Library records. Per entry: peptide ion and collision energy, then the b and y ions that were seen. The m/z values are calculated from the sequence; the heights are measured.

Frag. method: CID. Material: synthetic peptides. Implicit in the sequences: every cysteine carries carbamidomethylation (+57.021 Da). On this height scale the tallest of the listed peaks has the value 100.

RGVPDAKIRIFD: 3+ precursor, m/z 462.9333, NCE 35
```
313.198 : 2 [b3]
396.242 : 3 [y6++]
419.251 : 3 [b8++]
431.761 : 100 [y7++]
497.301 : 1 [b9++]
525.278 : 54 [b5]
550.298 : 3 [y4]
596.315 : 4 [b6]
627.378 : 1 [b11++]
663.382 : 13 [y5]
```

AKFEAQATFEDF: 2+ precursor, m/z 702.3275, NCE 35
```
200.139 : 2 [b2]
281.113 : 25 [y2]
347.208 : 3 [b3]
410.156 : 11 [y3]
424.219 : 2 [b8++]
476.250 : 25 [b4]
497.753 : 5 [b9++]
547.287 : 27 [b5]
557.224 : 40 [y4]
562.275 : 14 [b10++]
619.788 : 100 [b11++]
658.272 : 89 [y5]
666.809 : 12 [y11++]
675.346 : 73 [b6]
729.309 : 42 [y6]
746.383 : 55 [b7]
847.431 : 69 [b8]
857.368 : 25 [y7]
928.405 : 24 [y8]
994.499 : 47 [b9]
1057.447 : 7 [y9]
1123.542 : 59 [b10]
1204.516 : 21 [y10]
1238.569 : 15 [b11]
```

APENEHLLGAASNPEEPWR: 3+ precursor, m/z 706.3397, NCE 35
```
298.140 : 2 [b3]
339.646 : 2 [b6++]
358.672 : 1 [y5++]
396.188 : 2 [b7++]
407.198 : 35 [y6++]
412.183 : 4 [b4]
452.730 : 6 [b8++]
458.251 : 23 [y3]
464.220 : 5 [y7++]
481.241 : 5 [b9++]
507.736 : 7 [y8++]
516.759 : 12 [b10++]
541.225 : 5 [b5]
543.254 : 10 [y9++]
552.278 : 13 [b11++]
578.773 : 10 [y10++]
587.294 : 18 [y4]
595.794 : 10 [b12++]
607.283 : 11 [y11++]
652.815 : 93 [b13++]
663.826 : 4 [y12++]
678.284 : 24 [b6]
716.336 : 7 [y5]
720.367 : 4 [y13++]
765.863 : 11 [b15++]
788.897 : 2 [y14++]
791.368 : 5 [b7]
813.389 : 100 [y6]
830.384 : 19 [b16++]
878.910 : 4 [b17++]
904.452 : 7 [b8]
910.440 : 2 [y16++]
927.432 : 16 [y7]
961.474 : 5 [b9]
971.950 : 3 [b18++]
974.961 : 3 [y17++]
1014.464 : 17 [y8]
1023.487 : 2 [y18++]
1032.511 : 7 [b10]
1085.501 : 5 [y9]
1103.548 : 7 [b11]
1156.538 : 2 [y10]
1190.580 : 3 [b12]
1213.560 : 2 [y11]
1304.623 : 7 [b13]
```

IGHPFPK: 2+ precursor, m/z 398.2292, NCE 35
```
147.113 : 8 [y1]
171.113 : 3 [b2]
244.166 : 16 [y2]
308.172 : 39 [b3]
313.176 : 100 [y5++]
341.687 : 29 [y6++]
391.234 : 7 [y3]
488.287 : 65 [y4]
552.293 : 13 [b5]
625.346 : 7 [y5]
649.346 : 12 [b6]
682.367 : 10 [y6]
```